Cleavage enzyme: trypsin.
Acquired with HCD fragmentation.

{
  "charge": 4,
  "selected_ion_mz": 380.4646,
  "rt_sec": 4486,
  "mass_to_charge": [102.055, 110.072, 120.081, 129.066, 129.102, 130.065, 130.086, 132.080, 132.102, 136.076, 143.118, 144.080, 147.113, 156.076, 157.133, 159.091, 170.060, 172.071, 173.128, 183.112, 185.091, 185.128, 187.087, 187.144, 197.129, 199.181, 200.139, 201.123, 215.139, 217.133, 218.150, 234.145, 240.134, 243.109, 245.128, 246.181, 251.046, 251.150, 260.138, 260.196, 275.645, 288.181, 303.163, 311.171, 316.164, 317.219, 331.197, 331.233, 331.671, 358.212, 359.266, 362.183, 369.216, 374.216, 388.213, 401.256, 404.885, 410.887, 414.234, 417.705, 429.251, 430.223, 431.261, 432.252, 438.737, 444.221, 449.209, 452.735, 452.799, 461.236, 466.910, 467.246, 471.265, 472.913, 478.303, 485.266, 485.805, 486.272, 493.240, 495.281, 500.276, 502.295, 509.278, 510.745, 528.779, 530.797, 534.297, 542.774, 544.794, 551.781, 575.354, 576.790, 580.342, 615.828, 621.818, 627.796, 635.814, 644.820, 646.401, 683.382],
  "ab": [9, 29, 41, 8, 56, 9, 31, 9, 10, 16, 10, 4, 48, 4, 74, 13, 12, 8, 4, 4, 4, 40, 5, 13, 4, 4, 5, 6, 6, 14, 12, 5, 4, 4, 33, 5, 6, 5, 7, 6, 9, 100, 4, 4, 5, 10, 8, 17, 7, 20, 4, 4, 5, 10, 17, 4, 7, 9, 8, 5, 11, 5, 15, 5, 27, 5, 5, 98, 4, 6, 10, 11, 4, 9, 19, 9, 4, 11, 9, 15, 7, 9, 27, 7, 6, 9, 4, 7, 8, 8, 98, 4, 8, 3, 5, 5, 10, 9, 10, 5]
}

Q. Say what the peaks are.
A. 147.113 (y1) | 260.196 (y2) | 317.219 (y3) | 431.261 (y4) | 502.295 (y5) | 429.251 (y8(2+)) | 449.209 (b3) | 303.163 (b4(2+)) | 331.671 (b5(2+)) | 388.213 (b6(2+)) | 452.735 (b7(2+)) | 509.278 (b8(2+)) | 544.794 (b9(2+)) | 129.102 (y1-18) | 130.086 (y1-17) | 414.234 (y4-17) | 485.266 (y5-17) | 444.221 (b7-17(2+)) | 500.276 (b8-18(2+)) | 621.818 (b11-17(2+)) | 243.109 (int ANG) | 102.055 (imm. E) | 136.076 (imm. Y)

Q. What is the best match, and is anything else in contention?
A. REYRGLELANGIK - 0.99